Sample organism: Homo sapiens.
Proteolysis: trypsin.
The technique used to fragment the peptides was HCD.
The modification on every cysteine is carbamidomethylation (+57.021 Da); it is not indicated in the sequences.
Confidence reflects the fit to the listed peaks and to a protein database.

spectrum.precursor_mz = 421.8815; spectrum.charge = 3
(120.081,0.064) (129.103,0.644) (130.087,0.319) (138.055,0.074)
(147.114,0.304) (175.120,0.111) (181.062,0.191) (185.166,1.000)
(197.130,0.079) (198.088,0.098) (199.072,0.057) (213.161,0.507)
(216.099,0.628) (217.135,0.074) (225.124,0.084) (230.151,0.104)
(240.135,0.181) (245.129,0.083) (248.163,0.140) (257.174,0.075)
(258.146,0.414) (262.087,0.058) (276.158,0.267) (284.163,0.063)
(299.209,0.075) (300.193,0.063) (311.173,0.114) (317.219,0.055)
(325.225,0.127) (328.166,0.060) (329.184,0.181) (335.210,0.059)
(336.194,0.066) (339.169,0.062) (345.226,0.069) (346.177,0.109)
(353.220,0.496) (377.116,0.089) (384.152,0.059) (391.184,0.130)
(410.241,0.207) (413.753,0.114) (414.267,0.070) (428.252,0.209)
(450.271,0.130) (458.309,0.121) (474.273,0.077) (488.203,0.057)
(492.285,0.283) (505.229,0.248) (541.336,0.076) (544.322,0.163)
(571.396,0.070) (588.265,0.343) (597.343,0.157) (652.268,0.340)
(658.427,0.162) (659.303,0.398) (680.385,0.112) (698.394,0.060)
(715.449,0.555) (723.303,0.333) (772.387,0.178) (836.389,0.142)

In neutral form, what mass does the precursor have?
Multiplying (m/z − 1.00728) by 3 gives a neutral mass of 1262.623 Da.

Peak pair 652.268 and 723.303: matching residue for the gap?
Measured gap 71.035 versus residue mass 71.037: a match to alanine (A).

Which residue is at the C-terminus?
Lysine, symbol K.

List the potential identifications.
VISQIAM[Oxidation]NDEK [0.99]

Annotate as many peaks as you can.
- y1-H2O+, 129.103
- y1-NH3+, 130.087
- y1+, 147.114
- a2+, 185.166
- b2+, 213.161
- y2-H2O+, 258.146
- y2+, 276.158
- b3+, 300.193
- int. ISQ-H2O, 311.173
- int. ISQ, 329.184
- int. M[Oxidation]ND, 377.116
- y3+, 391.184
- b4-H2O+, 410.241
- b4+, 428.252
- y4-NH3+, 488.203
- y4+, 505.229
- b5+, 541.336
- y5-CH4SO+, 588.265
- y5+, 652.268
- y6-CH4SO+, 659.303
- y6+, 723.303
- y7-CH4SO+, 772.387
- y7+, 836.389